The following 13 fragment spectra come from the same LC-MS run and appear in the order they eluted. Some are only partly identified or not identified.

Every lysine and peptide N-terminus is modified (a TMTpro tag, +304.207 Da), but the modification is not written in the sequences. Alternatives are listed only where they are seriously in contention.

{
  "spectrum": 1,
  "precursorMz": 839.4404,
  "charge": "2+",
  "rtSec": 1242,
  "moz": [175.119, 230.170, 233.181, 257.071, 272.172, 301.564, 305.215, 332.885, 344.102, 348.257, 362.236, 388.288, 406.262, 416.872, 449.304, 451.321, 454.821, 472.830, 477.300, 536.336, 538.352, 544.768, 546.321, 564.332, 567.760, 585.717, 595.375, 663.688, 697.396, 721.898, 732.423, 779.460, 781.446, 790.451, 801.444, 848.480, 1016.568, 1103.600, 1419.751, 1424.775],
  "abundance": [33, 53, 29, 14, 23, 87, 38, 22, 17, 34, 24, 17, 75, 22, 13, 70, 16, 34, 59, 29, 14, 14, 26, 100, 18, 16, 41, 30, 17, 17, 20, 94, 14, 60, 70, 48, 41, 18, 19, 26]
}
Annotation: 451.321 = y1; 538.352 = y2; 595.375 = y3; 779.460 = y5; 406.262 = b1; 477.300 = b2; 564.332 = b3; 732.423 = b5; 848.480 = y6-H3PO4; 1016.568 = y8-H3PO4; 1103.600 = y9-H3PO4; 546.321 = b3-H2O; 801.444 = b6-H3PO4; 449.304 = a2; 536.336 = a3; 790.451 = precursor-H3PO4²⁺; 305.215 = cleaved tag
Putative peptide: TASPAS[Phospho]PSGSK
Probability correct: 99%
Modifications: phosphorylation on S6 | Calculated monoisotopic mass: 1676.8632 Da | Cleavages seen: 8 of 10

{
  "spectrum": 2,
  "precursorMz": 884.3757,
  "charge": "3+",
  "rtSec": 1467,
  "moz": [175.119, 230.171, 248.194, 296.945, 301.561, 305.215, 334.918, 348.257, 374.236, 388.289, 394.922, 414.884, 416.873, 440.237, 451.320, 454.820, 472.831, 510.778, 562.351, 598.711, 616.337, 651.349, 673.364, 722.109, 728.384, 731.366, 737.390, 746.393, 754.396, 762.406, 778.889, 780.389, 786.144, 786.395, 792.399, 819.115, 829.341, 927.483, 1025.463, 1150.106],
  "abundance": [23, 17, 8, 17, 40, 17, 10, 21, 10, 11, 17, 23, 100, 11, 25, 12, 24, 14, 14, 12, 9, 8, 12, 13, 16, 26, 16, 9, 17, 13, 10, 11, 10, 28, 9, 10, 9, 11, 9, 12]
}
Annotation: 175.119 = y1; 440.237 = y3; 754.396 = y6; 829.341 = b4; 616.337 = b3-H3PO4; 731.366 = b4-H3PO4; 1025.463 = b6-H3PO4; 305.215 = cleaved tag
Putative peptide: NS[Phospho]QDIT[Phospho]PVDNSM[Oxidation]DSNIHQR
Probability correct: 85%
Also possible: NS[Phospho]QDITPVDNS[Phospho]M[Oxidation]DSNIHQR [5%]
Modifications: phosphorylation on S2, phosphorylation on T6 and oxidation on M12 | Calculated monoisotopic mass: 2650.1056 Da | Cleavages seen: 4 of 18

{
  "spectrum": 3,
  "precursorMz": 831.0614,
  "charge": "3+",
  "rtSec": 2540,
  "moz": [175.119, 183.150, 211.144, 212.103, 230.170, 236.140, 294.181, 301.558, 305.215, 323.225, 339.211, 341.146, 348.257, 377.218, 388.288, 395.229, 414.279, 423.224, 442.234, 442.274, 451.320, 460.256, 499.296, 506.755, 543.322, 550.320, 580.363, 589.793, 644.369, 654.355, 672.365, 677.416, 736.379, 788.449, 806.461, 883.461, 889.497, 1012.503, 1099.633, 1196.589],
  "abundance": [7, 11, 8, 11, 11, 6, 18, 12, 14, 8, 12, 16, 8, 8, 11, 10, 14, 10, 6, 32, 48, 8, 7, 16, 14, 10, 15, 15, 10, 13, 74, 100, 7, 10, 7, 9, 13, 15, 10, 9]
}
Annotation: 451.320 = y1; 580.363 = y2; 677.416 = y3; 339.211 = y3²⁺; 806.461 = y4; 442.274 = b1; 543.322 = b2; 672.365 = b3; 883.461 = b5; 442.234 = b5²⁺; 1012.503 = b6; 506.755 = b6²⁺; 788.449 = y4-H2O; 889.497 = y5-H3PO4; 1099.633 = y7-H3PO4; 550.320 = y7-H3PO4²⁺; 654.355 = b3-H2O; 1196.589 = b8-H3PO4; 414.279 = a1; 644.369 = a3; 183.150 = internal-PL-CO; 211.144 = internal-PL; 212.103 = internal-PN; 341.146 = internal-EPN; 305.215 = cleaved tag
Putative peptide: HTEPNETT[Phospho]PLT[Phospho]EPEK
Probability correct: 80%
Also possible: HTEPNET[Phospho]TPLT[Phospho]EPEK [15%]

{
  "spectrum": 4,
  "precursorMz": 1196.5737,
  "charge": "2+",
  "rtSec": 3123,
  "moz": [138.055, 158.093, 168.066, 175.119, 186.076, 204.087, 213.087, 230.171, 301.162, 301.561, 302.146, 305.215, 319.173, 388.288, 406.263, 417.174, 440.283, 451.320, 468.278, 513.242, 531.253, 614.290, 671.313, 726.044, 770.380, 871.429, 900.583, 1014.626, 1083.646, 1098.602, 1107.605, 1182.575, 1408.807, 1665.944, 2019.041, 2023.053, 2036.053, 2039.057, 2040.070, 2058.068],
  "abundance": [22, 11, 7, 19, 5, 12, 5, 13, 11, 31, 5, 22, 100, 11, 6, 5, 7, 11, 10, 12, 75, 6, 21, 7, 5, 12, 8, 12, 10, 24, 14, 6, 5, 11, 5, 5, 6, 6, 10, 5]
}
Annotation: 175.119 = y1; 319.173 = y3; 531.253 = y5; 468.278 = b1; 900.583 = b2; 1014.626 = b3; 158.093 = y1-NH3; 301.162 = y3-H2O; 302.146 = y3-NH3; 417.174 = y4-NH3; 513.242 = y5-H2O; 614.290 = y6-H3PO4; 671.313 = y7-H3PO4; 770.380 = y8-H3PO4; 871.429 = y9-H3PO4; 1083.646 = b4-H3PO4; 440.283 = a1; 213.087 = internal-PD; 305.215 = cleaved tag
Putative peptide: YKNS[Phospho]LETVGT[Phospho]PDSGR
Probability correct: 98%
Modifications: phosphorylation on S4 and phosphorylation on T10 | Calculated monoisotopic mass: 2391.1370 Da | Cleavages seen: 6 of 14

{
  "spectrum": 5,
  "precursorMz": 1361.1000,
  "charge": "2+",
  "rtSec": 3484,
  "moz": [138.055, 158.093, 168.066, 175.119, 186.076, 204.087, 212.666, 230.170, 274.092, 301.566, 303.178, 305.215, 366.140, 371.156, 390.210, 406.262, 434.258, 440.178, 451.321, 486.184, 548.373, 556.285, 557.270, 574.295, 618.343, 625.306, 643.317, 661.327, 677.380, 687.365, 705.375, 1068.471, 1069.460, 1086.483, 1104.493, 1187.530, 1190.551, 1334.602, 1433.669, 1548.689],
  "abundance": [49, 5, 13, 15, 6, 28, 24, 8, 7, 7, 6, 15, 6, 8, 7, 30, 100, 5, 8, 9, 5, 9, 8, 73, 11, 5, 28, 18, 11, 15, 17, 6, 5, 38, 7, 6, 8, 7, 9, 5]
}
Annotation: 175.119 = y1; 303.178 = y2; 390.210 = y3; 574.295 = y5; 434.258 = b1; 618.343 = b3; 705.375 = b4; 1190.551 = b9; 158.093 = y1-NH3; 556.285 = y5-H2O; 557.270 = y5-NH3; 643.317 = y6-H3PO4; 1086.483 = y11-H3PO4; 1187.530 = y12-H3PO4; 1334.602 = y13-H3PO4; 1433.669 = y14-H3PO4; 1548.689 = y15-H3PO4; 687.365 = b4-H2O; 406.262 = a1; 677.380 = a4; 371.156 = internal-PGTD; 486.184 = internal-PGTDD; 305.215 = cleaved tag
Putative peptide: EPSSPGTDDVFTPGSSDS[Phospho]PSSQR
Probability correct: 45%
Also possible: EPSSPGTDDVFT[Phospho]PGSSDSPSSQR [25%]; EPSSPGTDDVFTPGSS[Phospho]DSPSSQR [15%]; EPSSPGTDDVFTPGS[Phospho]SDSPSSQR [10%]

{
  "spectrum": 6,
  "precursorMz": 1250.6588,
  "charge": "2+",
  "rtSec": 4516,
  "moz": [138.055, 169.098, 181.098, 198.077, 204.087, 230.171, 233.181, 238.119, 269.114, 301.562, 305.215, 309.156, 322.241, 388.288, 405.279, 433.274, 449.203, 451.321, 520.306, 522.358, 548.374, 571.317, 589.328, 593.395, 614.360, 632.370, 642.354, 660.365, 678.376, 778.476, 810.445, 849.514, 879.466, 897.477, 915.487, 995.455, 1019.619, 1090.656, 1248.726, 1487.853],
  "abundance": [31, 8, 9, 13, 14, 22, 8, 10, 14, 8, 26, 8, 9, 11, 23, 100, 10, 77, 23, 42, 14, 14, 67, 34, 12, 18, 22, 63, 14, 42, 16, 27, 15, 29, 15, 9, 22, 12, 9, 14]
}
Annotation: 451.321 = y1; 522.358 = y2; 593.395 = y3; 778.476 = y5; 849.514 = y6; 1019.619 = y8; 1090.656 = y9; 1248.726 = y11; 1487.853 = y14; 433.274 = b1; 520.306 = b2; 678.376 = b4; 589.328 = b3-H2O; 660.365 = b4-H2O; 915.487 = b7-H3PO4; 995.455 = b7-H2O; 405.279 = a1; 169.098 = internal-AP; 305.215 = cleaved tag
Putative peptide: QSSAPAS[Phospho]PAASAAGLAGQAAK
Probability correct: 80%
Also possible: QSS[Phospho]APASPAASAAGLAGQAAK [20%]

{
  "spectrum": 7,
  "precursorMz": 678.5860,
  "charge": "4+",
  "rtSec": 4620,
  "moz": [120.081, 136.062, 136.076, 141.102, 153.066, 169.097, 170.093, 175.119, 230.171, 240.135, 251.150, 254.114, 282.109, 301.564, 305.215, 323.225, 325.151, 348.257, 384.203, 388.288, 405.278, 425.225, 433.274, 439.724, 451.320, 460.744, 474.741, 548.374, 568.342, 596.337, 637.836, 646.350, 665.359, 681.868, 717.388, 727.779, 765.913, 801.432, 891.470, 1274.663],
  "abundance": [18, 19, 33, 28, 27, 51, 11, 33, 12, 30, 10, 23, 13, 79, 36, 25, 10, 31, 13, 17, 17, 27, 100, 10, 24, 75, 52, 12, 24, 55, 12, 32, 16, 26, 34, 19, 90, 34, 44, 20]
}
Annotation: 175.119 = y1; 891.470 = y8; 646.350 = y11²⁺; 681.868 = y12²⁺; 717.388 = y13²⁺; 765.913 = y14²⁺; 801.432 = y15²⁺; 433.274 = b1; 596.337 = b2; 1274.663 = y11-NH3; 637.836 = y11-NH3²⁺; 665.359 = b3-H3PO4; 405.278 = a1; 568.342 = a2; 141.102 = internal-AP-CO; 169.097 = internal-AP; 240.135 = internal-AAP; 120.081 = F immonium; 136.076 = Y immonium; 305.215 = cleaved tag
Putative peptide: QYS[Phospho]M[Oxidation]EAAPAAPFRPSQGFLSR
Probability correct: 90%
Modifications: phosphorylation on S3 and oxidation on M4 | Calculated monoisotopic mass: 2710.2899 Da | Cleavages seen: 9 of 20

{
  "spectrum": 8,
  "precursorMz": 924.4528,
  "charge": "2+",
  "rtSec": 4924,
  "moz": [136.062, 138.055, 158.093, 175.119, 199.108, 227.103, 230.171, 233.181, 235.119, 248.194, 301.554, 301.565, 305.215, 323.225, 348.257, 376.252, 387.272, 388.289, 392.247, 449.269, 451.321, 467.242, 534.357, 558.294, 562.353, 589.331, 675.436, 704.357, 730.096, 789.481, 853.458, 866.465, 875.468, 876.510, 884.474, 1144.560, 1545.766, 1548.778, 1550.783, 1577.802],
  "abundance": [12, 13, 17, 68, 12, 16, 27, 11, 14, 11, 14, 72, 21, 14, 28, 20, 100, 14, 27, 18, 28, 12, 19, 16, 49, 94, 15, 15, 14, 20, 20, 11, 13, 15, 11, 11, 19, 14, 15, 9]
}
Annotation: 175.119 = y1; 387.272 = y3; 589.331 = y5; 704.357 = y6; 392.247 = b1; 449.269 = b2; 562.353 = b3; 675.436 = b4; 789.481 = b5; 876.510 = b6; 1144.560 = b8; 158.093 = y1-NH3; 534.357 = a3; 875.468 = precursor-H3PO4²⁺; 305.215 = cleaved tag
Putative peptide: SGLLNSTS[Phospho]DSDLVR
Probability correct: 60%
Also possible: SGLLNST[Phospho]SDSDLVR [25%]; SGLLNS[Phospho]TSDSDLVR [5%]

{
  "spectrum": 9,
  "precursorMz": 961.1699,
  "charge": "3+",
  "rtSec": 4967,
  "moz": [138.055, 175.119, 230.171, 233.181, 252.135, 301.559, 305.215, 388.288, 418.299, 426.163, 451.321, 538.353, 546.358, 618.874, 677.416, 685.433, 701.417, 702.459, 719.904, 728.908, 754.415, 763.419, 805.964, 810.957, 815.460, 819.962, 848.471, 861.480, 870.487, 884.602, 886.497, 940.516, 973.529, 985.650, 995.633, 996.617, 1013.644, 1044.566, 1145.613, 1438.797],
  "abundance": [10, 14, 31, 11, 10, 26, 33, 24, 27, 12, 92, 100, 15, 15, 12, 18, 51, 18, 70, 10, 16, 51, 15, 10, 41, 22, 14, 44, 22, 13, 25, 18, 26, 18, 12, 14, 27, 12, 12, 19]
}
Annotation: 451.321 = y1; 538.353 = y2; 701.417 = y3; 815.460 = y4; 886.497 = y5; 973.529 = y6; 1044.566 = y7; 1145.613 = y8; 418.299 = b1; 546.358 = b2; 702.459 = b3; 1013.644 = b6; 685.433 = b3-NH3; 995.633 = b6-H2O; 996.617 = b6-NH3; 618.874 = b9-H3PO4²⁺; 1438.797 = b11-H3PO4; 719.904 = b11-H3PO4²⁺; 763.419 = b12-H3PO4²⁺; 819.962 = b13-H3PO4²⁺; 870.487 = b14-H3PO4²⁺; 985.650 = a6; 305.215 = cleaved tag
Putative peptide: LQRPLTPGS[Phospho]SDSLTASANYSK
Probability correct: 85%
Also possible: LQRPLTPGSSDS[Phospho]LTASANYSK [5%]; LQRPLTPGSS[Phospho]DSLTASANYSK [5%]
Modifications: phosphorylation on S9 | Calculated monoisotopic mass: 2880.4879 Da | Cleavages seen: 12 of 20

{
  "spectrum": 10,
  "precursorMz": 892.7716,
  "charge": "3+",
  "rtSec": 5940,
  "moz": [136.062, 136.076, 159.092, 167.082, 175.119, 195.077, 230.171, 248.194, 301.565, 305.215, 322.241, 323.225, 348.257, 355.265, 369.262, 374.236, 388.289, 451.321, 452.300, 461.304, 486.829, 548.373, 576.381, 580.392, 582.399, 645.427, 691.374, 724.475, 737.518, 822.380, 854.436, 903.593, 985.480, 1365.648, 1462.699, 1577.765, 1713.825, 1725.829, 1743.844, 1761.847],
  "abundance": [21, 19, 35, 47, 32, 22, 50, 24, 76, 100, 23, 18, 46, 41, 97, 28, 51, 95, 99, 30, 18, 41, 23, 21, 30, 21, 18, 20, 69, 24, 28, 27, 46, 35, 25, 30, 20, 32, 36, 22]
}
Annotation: 175.119 = y1; 691.374 = y6; 854.436 = y7; 985.480 = y8; 737.518 = b1; 369.262 = b1²⁺; 1577.765 = y14-H3PO4; 903.593 = b3-H3PO4; 452.300 = b3-H3PO4²⁺; 136.076 = Y immonium; 305.215 = cleaved tag
Putative peptide: KPS[Phospho]PPSS[Phospho]LEMYQTLSSR
Probability correct: 50%
Also possible: KPS[Phospho]PPS[Phospho]SLEMYQTLSSR [40%]

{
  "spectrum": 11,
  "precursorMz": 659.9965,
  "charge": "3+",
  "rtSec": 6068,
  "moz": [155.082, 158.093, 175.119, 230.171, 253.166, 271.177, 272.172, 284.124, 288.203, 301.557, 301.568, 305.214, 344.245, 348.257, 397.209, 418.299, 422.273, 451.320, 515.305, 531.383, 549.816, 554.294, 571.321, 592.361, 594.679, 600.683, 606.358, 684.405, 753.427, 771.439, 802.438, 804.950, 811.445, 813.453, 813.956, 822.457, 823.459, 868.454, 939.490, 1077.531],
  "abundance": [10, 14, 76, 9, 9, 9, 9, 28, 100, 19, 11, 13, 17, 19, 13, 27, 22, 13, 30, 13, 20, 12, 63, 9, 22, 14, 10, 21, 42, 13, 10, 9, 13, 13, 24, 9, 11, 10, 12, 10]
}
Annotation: 175.119 = y1; 288.203 = y2; 571.321 = y5; 684.405 = y6; 418.299 = b1; 531.383 = b2; 344.245 = b3²⁺; 158.093 = y1-NH3; 271.177 = y2-NH3; 554.294 = y5-NH3; 753.427 = y7-H3PO4; 868.454 = y8-H3PO4; 939.490 = y9-H3PO4; 422.273 = b5-H3PO4²⁺; 515.305 = b7-H3PO4²⁺; 155.082 = internal-PG; 284.124 = internal-PGE; 397.209 = internal-LPGE; 305.214 = cleaved tag
Putative peptide: LLRSS[Phospho]ADS[Phospho]LPGELR
Probability correct: 70%
Also possible: LLRS[Phospho]SADS[Phospho]LPGELR [30%]

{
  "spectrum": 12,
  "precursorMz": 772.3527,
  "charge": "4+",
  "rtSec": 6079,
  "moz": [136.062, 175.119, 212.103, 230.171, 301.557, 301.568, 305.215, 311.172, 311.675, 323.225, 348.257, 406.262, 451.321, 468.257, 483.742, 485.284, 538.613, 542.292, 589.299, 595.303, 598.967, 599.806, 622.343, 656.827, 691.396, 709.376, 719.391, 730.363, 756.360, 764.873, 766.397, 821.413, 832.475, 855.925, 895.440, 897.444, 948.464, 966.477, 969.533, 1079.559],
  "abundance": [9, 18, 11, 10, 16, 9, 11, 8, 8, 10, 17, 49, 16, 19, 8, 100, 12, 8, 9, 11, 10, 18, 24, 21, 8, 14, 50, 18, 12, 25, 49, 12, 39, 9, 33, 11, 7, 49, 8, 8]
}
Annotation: 175.119 = y1; 485.284 = y4; 622.343 = y5; 311.675 = y5²⁺; 709.376 = y6; 766.397 = y7; 895.440 = y8; 966.477 = y9; 483.742 = y9²⁺; 1079.559 = y10; 406.262 = b1; 719.391 = b4; 832.475 = b5; 969.533 = b6; 542.292 = b7²⁺; 599.806 = b8²⁺; 656.827 = b9²⁺; 730.363 = b10²⁺; 468.257 = y4-NH3; 948.464 = y9-H2O; 764.873 = b11-H3PO4²⁺; 821.413 = b12-H3PO4²⁺; 691.396 = a4; 212.103 = internal-PN; 311.172 = internal-PNV; 305.215 = cleaved tag
Putative peptide: TPSELHNDNFS[Phospho]LS[Phospho]TIAEGSHPNVR
Probability correct: 50%
Also possible: TPSELHNDNFS[Phospho]LST[Phospho]IAEGSHPNVR [40%]

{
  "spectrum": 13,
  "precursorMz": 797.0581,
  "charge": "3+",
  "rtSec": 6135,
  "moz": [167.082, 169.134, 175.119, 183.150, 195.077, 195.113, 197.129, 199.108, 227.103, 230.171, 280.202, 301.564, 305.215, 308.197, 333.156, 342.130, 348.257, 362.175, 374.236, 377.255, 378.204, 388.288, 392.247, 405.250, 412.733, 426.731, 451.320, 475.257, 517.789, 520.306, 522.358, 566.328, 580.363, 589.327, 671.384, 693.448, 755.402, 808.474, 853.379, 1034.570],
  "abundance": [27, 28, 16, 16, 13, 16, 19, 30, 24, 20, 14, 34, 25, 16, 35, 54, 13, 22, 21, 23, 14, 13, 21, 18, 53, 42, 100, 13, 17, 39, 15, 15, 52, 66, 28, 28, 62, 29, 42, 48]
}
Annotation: 451.320 = y1; 580.363 = y2; 693.448 = y3; 808.474 = y4; 1034.570 = y6; 517.789 = y6²⁺; 671.384 = y9²⁺; 392.247 = b1; 520.306 = b2; 589.327 = b3-H3PO4; 853.379 = b5-H3PO4; 308.197 = internal-PPL; 342.130 = internal-PED; 405.250 = internal-PPPL; 305.215 = cleaved tag
Putative peptide: SQS[Phospho]PS[Phospho]PPPLPEDLEK
Probability correct: 99%
Modifications: phosphorylation on S3 and phosphorylation on S5 | Calculated monoisotopic mass: 2388.1512 Da | Cleavages seen: 8 of 14

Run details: This one is from Mus musculus. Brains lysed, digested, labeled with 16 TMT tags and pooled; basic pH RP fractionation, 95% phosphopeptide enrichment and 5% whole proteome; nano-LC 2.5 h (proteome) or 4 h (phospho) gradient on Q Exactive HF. Conditions of this sample: material: brain. Enzyme used for proteolysis: trypsin. MS/MS on Q Exactive HF, fragmentation by HCD.